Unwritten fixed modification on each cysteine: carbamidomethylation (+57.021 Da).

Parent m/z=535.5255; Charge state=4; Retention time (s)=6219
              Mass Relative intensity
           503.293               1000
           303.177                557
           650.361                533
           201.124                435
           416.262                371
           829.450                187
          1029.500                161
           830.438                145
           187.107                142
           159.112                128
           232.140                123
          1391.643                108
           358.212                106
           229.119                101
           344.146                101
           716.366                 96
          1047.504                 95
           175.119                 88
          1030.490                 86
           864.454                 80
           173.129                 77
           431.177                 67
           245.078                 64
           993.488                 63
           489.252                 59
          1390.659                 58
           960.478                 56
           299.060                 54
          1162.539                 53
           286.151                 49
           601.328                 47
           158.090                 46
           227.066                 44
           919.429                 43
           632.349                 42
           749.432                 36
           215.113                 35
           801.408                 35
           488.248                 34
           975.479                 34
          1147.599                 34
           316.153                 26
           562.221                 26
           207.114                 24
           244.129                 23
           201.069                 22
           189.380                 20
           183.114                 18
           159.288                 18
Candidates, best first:
- DLDKPFLMSVEDVFSIAGR	near certain
Mods: none
Error: +0.5 ppm
Explained intensity: 88%
Backbone bonds with an ion: 15 of 18
Protein: Elongation factor Tu (SMACR_02588, A0A8S8ZRP3)
Protein's organism: Sordaria macrospora
Observed mass: 2138.073 Da
Annotation:
175.119	y1
232.140	y2
303.177	y3
416.262	y4
503.293	y5
650.361	y6
749.432	y7
864.454	y8
993.488	y9
229.119	b2
344.146	b3
716.366	b6
829.450	b7
960.478	b8
1047.504	b9
1390.659	b12
158.090	y1-NH3
215.113	y2-NH3
286.151	y3-NH3
632.349	y6-H2O
975.479	y9-H2O
488.248	y9-H2O++
1029.500	b9-H2O
1030.490	b9-NH3
201.124	a2
316.153	a3
159.112	int. SV-CO
187.107	int. SV
227.066	int. ED-H2O
244.129	int. DK
245.078	int. ED
358.212	int. PFL
431.177	int. SVED
489.252	int. PFLM

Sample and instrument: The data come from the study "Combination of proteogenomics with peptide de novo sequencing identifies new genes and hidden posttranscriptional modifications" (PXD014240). The sample was prepared from Sordaria macrospora. Proteolysis: trypsin.